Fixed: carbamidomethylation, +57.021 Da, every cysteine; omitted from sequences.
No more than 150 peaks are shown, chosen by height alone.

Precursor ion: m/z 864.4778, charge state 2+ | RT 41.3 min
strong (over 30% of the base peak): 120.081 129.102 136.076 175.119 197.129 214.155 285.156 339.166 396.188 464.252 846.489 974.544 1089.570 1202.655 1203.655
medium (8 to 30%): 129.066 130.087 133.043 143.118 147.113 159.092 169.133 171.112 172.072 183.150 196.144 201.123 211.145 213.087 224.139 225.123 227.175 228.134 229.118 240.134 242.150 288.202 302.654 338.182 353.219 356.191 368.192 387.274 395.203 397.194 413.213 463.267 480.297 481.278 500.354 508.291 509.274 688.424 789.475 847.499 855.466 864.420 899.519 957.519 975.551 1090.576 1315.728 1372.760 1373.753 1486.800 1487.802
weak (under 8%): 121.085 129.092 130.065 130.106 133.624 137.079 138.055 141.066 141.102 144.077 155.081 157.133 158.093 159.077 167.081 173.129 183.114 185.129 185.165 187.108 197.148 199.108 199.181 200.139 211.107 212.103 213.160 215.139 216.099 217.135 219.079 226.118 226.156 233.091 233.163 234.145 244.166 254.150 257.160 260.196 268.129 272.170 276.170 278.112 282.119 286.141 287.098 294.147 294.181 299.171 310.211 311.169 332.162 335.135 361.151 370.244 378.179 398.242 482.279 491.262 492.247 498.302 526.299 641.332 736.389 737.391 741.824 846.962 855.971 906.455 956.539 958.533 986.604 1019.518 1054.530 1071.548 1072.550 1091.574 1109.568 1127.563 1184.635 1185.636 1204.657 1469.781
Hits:
#1 QLNGILDQGTGMLVLR - secure, 99%
Modified residues: none
Chemical formula: C74H130N22O23S
Mass error: +0.6 ppm
Bonds covered: 12 of 15
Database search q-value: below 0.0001
Protein: 26S proteasome non ATPase regulatory subunit (EmuJ_000736900, A0A068Y5K8)
Position in protein: 370-385
Order taken from the database: Q1-L2, G9-T10, G11-M12
Annotated peaks:
| m/z | ion |
|---|---|
| 141.066 | int. GT-H2O |
| 143.118 | int. GI-CO |
| 144.077 | int. NG-CO |
| 158.093 | y1-NH3 |
| 159.077 | int. GT |
| 171.112 | int. GI |
| 172.072 | int. NG |
| 175.119 | y1 |
| 185.165 | int. LV-CO |
| 199.181 | int. IL-CO |
| 200.139 | int. LN-CO |
| 201.123 | int. LD-CO |
| 213.160 | int. LV |
| 214.155 | a2 |
| 216.099 | int. GTG |
| 224.139 | b2-H2O |
| 225.123 | b2-NH3 |
| 227.175 | int. IL |
| 228.134 | int. LN |
| 229.118 | int. LD |
| 242.150 | b2 |
| 285.156 | int. LNG |
| 288.202 | y2 |
| 338.182 | b3-H2O |
| 339.166 | b3-NH3 |
| 356.191 | b3 |
| 370.244 | y3-NH3 |
| 387.274 | y3 |
| 395.203 | b4-H2O |
| 396.188 | b4-NH3 |
| 397.194 | b4-NH3 iso1 |
| 398.242 | int. LNGI |
| 413.213 | b4 |
| 498.302 | a5 |
| 500.354 | y4 |
| 508.291 | b5-H2O |
| 509.274 | b5-NH3 |
| 526.299 | b5 |
| 688.424 | y6 |
| 736.389 | b7-H2O |
| 737.391 | b7-H2O iso1 |
| 846.489 | y8 |
| 847.499 | y8 iso1 |
| 855.466 | parent-H2O++ |
| 855.971 | parent-H2O++ iso1 |
| 956.539 | y9-H2O |
| 957.519 | y9-NH3 |
| 974.544 | y9 |
| 975.551 | y9 iso1 |
| 1071.548 | y10-H2O |
| 1072.550 | y10-H2O iso1 |
| 1089.570 | y10 |
| 1090.576 | y10 iso1 |
| 1091.574 | y10 iso2 |
| 1184.635 | y11-H2O |
| 1185.636 | y11-H2O iso1 |
| 1202.655 | y11 |
| 1203.655 | y11 iso1 |
| 1204.657 | y11 iso2 |
| 1315.728 | y12 |
| 1372.760 | y13 |
| 1373.753 | y13 iso1 |
| 1469.781 | y14-NH3 |
| 1486.800 | y14 |
| 1487.802 | y14 iso1 |

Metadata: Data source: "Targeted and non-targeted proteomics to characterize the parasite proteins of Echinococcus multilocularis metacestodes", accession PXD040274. organism=Echinococcus multilocularis. The sample: material: metacestode vesicle tissue; method: nanoLC C18, Q Exactive, data-dependent label-free. The digesting enzyme was trypsin. Ions fragmented via HCD.